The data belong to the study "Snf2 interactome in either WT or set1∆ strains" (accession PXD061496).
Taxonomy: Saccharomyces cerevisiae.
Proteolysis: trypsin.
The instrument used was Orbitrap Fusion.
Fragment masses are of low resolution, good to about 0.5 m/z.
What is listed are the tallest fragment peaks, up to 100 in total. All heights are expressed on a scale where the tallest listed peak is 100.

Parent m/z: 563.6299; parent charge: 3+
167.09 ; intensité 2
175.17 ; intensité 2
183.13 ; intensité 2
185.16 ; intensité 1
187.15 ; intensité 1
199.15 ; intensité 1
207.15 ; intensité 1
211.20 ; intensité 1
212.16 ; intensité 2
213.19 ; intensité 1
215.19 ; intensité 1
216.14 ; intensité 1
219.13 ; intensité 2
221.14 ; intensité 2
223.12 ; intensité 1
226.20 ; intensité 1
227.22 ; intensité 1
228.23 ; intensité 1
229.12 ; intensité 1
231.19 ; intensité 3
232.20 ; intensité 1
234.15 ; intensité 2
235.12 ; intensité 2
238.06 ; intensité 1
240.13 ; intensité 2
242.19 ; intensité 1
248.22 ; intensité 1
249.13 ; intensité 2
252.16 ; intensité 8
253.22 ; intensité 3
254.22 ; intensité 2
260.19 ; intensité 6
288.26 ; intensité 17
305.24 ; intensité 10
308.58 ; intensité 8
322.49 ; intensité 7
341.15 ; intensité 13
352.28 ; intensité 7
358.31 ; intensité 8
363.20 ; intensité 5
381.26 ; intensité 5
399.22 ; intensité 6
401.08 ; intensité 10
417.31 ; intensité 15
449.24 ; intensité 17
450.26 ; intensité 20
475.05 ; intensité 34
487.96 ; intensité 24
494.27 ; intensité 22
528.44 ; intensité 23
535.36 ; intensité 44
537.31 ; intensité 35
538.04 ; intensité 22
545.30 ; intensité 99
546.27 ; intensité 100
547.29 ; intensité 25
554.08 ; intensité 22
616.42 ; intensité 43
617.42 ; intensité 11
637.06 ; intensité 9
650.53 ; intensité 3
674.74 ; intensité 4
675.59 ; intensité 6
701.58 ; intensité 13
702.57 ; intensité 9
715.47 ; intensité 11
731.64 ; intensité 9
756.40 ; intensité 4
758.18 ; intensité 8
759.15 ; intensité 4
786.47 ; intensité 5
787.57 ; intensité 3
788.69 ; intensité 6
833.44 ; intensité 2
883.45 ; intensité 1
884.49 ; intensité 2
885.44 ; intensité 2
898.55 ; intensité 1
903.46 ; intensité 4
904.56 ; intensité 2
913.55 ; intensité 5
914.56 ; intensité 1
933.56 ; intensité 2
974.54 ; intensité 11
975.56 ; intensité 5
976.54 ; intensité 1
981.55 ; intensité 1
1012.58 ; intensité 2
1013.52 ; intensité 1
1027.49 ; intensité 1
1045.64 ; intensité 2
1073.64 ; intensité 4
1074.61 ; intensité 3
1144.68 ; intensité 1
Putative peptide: [+57.0215]-SDFHVLFAVAQELR
How sure: unlikely
Other possibilities: SD[+57.0215]FHVLFAVAQELR [unlikely]; SDFH[+57.0215]VLFAVAQELR [unlikely]
The doubt is over which residue is modified.
Measured neutral mass: 1687.868 Da
Fragment matches for the leading candidate:
260.19: b2
288.26: y2
358.31: y6 2+
399.22: y3-H2O
417.31: y3
487.96: b8 2+
528.44: b9-H2O 2+
537.31: b9 2+
545.30: y4
616.42: y5
617.42: y5 M+1
637.06: b11 2+
701.58: b12 2+
715.47: y6
756.40: b6
758.18: b13 2+
786.47: y7
787.57: y7 M+1
903.46: b7
904.56: b7 M+1
974.54: b8
975.56: b8 M+1
1073.64: b9
1074.61: b9 M+1